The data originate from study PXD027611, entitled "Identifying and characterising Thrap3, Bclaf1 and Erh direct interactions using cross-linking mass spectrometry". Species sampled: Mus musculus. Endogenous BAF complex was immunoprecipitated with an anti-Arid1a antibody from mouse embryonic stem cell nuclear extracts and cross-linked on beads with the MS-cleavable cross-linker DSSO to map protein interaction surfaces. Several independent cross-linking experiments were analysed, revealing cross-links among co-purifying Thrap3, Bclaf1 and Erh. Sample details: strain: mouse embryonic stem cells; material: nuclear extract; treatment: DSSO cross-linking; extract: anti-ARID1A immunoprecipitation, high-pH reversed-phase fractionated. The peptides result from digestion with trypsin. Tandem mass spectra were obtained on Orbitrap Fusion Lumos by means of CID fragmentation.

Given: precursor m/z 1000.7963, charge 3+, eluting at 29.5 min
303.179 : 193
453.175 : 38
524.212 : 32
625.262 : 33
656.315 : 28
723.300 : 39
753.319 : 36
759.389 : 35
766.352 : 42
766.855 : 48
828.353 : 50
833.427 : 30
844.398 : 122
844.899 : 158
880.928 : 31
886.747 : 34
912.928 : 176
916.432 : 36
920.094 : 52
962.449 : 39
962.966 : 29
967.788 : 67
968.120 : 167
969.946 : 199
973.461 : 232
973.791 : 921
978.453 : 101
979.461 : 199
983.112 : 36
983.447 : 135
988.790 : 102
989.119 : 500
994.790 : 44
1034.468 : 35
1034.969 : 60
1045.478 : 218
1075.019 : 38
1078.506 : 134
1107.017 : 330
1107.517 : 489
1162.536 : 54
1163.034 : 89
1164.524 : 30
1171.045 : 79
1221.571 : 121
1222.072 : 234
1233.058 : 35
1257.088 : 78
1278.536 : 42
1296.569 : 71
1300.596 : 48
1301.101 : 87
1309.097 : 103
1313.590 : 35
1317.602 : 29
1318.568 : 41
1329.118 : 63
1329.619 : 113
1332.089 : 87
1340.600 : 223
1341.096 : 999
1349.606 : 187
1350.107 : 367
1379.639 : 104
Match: QNTGSATQGPAYHGVNRTDEM(ox)LHTDQR (99%)
PTMs: oxidation on M21
Molecular formula: C121H190N42O46S
Calculated monoisotopic mass: 2999.3540 Da
Intensity explained: 67%
Protein match: AT-rich interactive domain-containing protein 1A (Arid1a, A2BH40)
Protein's organism: Mus musculus
Measured neutral mass: 2999.367 Da
Fragment annotation: 303.179 -> y(2), 656.315 -> y(5), 766.352 -> y(12)^2, 766.855 -> y(12)^2 iso1, 828.353 -> b(9)-NH3, 844.398 -> y(14)^2, 844.899 -> y(14)^2 iso1, 880.928 -> y(15)-CH4SO^2, 912.928 -> y(15)^2, 916.432 -> y(7), 920.094 -> y(25)^3, 969.946 -> b(19)-NH3^2, 978.453 -> b(19)^2, 979.461 -> parent-CH4SO^3, 994.790 -> parent-H2O^3, 1034.468 -> b(20)-NH3^2, 1034.969 -> b(20)-NH3^2 iso1, 1045.478 -> y(8), 1075.019 -> y(19)-CH4SO^2, 1078.506 -> y(18)^2, 1107.017 -> y(19)^2, 1107.517 -> y(19)^2 iso1, 1162.536 -> y(20)-NH3^2, 1163.034 -> y(20)-NH3^2 iso1, 1164.524 -> b(22)-NH3^2, 1171.045 -> y(20)^2, 1221.571 -> y(21)^2, 1222.072 -> y(21)^2 iso1, 1233.058 -> b(23)-NH3^2, 1257.088 -> y(22)^2, 1296.569 -> b(13)-NH3, 1300.596 -> y(23)^2, 1301.101 -> y(23)^2 iso1, 1313.590 -> b(13), 1329.118 -> y(24)^2, 1329.619 -> y(24)^2 iso1, 1340.600 -> b(25)-H2O^2, 1341.096 -> b(25)-NH3^2, 1349.606 -> b(25)^2, 1350.107 -> b(25)^2 iso1, 1379.639 -> y(25)^2